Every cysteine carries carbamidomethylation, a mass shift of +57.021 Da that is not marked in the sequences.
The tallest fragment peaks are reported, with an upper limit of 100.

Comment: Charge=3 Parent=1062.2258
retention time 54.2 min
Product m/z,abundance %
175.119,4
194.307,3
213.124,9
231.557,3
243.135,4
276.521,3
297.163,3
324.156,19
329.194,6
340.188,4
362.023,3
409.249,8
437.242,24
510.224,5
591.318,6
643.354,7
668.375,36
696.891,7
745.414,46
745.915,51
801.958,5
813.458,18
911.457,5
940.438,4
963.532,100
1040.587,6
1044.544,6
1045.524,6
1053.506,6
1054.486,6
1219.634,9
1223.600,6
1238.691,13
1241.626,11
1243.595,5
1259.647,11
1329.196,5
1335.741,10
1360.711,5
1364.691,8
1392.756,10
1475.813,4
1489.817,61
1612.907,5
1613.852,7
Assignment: GQGQVSASTISSGVPPELPGPPTNLGISNIGPR, 90%
Formula: C137H226N40O47; Precursor mass error: +1.0 ppm; Measured neutral mass: 3183.656 Da
What each peak is: 175.119 is y1 | 243.135 is internal EL | 324.156 is internal PPE | 329.194 is y3 | 340.188 is internal PEL | 437.242 is internal PPEL | 591.318 is internal PPELPG | 643.354 is y6 | 668.375 is y13²⁺ | 696.891 is y14²⁺ | 745.414 is y15²⁺ | 745.915 is y15²⁺ 13C | 801.958 is y16²⁺ | 813.458 is y8 | 911.457 is b10-H2O | 963.532 is y19²⁺ | 1040.587 is y10 | 1238.691 is y12 | 1241.626 is b14-H2O | 1335.741 is y13 | 1392.756 is y14 | 1489.817 is y15

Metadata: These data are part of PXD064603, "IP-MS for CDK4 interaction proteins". The sample comes from Homo sapiens. The sample was digested using trypsin. The spectra come from Orbitrap Fusion Lumos, and fragmentation was by HCD.